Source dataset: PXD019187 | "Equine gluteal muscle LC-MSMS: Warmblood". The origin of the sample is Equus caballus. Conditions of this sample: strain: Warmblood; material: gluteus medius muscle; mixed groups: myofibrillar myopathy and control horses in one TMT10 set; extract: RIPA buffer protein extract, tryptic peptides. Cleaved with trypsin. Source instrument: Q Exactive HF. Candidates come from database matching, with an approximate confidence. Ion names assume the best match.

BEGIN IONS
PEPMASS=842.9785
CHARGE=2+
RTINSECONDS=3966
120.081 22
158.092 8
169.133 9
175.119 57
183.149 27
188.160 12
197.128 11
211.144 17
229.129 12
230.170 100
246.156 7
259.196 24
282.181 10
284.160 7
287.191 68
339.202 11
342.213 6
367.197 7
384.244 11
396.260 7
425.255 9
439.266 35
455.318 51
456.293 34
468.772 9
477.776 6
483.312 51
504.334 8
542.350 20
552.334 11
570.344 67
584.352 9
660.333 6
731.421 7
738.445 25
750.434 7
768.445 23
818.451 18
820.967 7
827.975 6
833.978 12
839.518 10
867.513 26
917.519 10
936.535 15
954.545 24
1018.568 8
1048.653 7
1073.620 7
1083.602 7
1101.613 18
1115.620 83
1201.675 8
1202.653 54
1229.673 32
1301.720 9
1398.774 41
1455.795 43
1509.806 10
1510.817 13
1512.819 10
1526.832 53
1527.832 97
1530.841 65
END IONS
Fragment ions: immonium F (120.08) | y1-17 (158.09) | internal PV-28 (169.13) | y1 (175.12) | internal PL-28 (183.15) | internal PV (197.13) | internal PL (211.14) | y2-17 (229.13) | cleaved tag (230.17) | y2 (246.16) | a1 (259.20) | internal PLA (282.18) | internal PVS (284.16) | b1 (287.19) | internal QPL (339.20) | y3-17 (342.21) | b2 (384.24) | y4-17 (439.27) | a3 (455.32) | y4 (456.29) | b3 (483.31) | a4 (542.35) | b4-18 (552.33) | b4 (570.34) | y5 (584.35) | internal PTVSFQ (660.33) | y6 (731.42) | b6-18 (750.43) | b6 (768.45) | y7 (818.45) | precursor-18^2 (833.98) | a7 (839.52) | b7 (867.51) | y8 (917.52) | b8-18 (936.54) | b8 (954.55) | y9 (1018.57) | a9 (1073.62) | b9-18 (1083.60) | b9 (1101.61) | y10 (1115.62) | a10 (1201.68) | y11 (1202.65) | b10 (1229.67) | y12 (1301.72) | y13 (1398.77)
Suggested sequence: [TMT6plex]-GPVSPTVSFQPLAR
Assignment confidence: very high
Calculated monoisotopic mass: 1683.9511 Da; Precursor error: -5.1 ppm; Share of listed intensity explained: 74%; Bond coverage: 12 of 13; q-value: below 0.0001; Protein match: Mitochondrial antiviral-signaling protein (MAVS, A0A3Q2ICL5); Protein's organism: Equus caballus; Measured neutral mass: 1683.942 Da; Residues whose order the peaks leave open: P11-L12